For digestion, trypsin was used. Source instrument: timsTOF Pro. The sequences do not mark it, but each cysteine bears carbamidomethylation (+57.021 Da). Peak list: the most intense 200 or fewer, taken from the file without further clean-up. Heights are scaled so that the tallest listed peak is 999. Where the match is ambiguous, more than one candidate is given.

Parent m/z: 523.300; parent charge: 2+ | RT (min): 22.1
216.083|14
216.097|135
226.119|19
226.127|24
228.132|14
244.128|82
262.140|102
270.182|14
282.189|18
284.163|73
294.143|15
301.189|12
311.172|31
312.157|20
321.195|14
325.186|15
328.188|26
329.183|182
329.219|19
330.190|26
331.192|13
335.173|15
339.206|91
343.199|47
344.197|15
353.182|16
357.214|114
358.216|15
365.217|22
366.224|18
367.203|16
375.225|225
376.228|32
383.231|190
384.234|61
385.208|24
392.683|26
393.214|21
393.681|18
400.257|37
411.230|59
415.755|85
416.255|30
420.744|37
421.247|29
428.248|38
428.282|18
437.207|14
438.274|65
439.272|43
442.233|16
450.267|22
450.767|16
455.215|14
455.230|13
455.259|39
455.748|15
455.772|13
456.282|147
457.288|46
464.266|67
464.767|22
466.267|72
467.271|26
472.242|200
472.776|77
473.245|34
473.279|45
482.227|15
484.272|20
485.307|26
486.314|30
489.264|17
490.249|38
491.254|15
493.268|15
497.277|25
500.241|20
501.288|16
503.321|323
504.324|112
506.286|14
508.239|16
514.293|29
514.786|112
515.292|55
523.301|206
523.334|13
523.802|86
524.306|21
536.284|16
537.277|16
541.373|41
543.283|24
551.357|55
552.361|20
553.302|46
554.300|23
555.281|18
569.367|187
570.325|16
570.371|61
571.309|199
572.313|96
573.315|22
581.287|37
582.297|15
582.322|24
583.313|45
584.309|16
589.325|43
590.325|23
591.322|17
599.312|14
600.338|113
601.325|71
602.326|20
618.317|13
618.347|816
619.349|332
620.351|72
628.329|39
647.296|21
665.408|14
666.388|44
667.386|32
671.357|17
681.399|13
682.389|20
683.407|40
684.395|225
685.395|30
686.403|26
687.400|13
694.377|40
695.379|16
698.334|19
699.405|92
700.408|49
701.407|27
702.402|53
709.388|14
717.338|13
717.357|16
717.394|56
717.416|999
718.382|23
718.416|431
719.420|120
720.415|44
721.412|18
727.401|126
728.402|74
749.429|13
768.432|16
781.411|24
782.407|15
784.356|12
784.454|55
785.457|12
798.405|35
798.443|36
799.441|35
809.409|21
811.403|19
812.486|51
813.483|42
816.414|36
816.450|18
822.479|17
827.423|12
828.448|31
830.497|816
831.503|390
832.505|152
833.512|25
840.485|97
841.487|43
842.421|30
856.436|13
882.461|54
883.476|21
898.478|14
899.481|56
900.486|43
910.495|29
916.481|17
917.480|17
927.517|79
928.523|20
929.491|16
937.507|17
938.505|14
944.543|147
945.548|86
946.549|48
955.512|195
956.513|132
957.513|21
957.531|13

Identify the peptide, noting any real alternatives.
{"TNLVDKLDK": "confident"}

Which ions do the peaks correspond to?
216.097 [b2], 228.132 [NL internal], 244.128 [y2-18], 262.140 [y2], 301.189 [a3], 311.172 [b3-18], 312.157 [b3-17], 328.188 [LVD internal], 329.183 [b3], 343.199 [VDK internal], 357.214 [y3-18], 358.216 [y3-18 iso1], 375.225 [y3], 376.228 [y3 iso1], 400.257 [a4], 411.230 [b4-17], 415.755 [y7^2+], 416.255 [y7^2+ iso1], 428.248 [b4], 442.233 [NLVD internal], 456.282 [LVDK internal], 457.288 [LVDK internal iso1], 464.266 [y8-17^2+], 464.767 [y8-17^2+ iso1], 472.242 [DKLD internal], 472.776 [y8^2+], 473.245 [DKLD internal iso1], 473.279 [y8^2+ iso1], 485.307 [y4-18], 503.321 [y4], 504.324 [y4 iso1], 514.293 [prec-18^2+], 514.786 [prec-17^2+], 515.292 [prec-17^2+ iso1], 523.301 [prec^2+], 523.802 [prec^2+ iso1], 524.306 [prec^2+ iso2], 543.283 [b5], 600.338 [y5-18], 601.325 [y5-17], 602.326 [y5-17 iso1], 618.347 [y5], 619.349 [y5 iso1], 620.351 [y5 iso2], 699.405 [y6-18], 700.408 [y6-18 iso1], 701.407 [y6-18 iso2], 717.416 [y6], 718.416 [y6 iso1], 719.420 [y6 iso2], 784.454 [b7], 785.457 [b7 iso1], 812.486 [y7-18], 813.483 [y7-18 iso1], 830.497 [y7], 831.503 [y7 iso1], 832.505 [y7 iso2], 833.512 [y7 iso3], 882.461 [b8-17], 899.481 [b8], 900.486 [b8 iso1], 927.517 [y8-17], 928.523 [y8-17 iso1], 944.543 [y8], 945.548 [y8 iso1], 946.549 [y8 iso2]

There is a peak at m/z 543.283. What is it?
m/z 543.283 is labelled b5, which refers to the first 5 residues (TNLVD), charge 1+.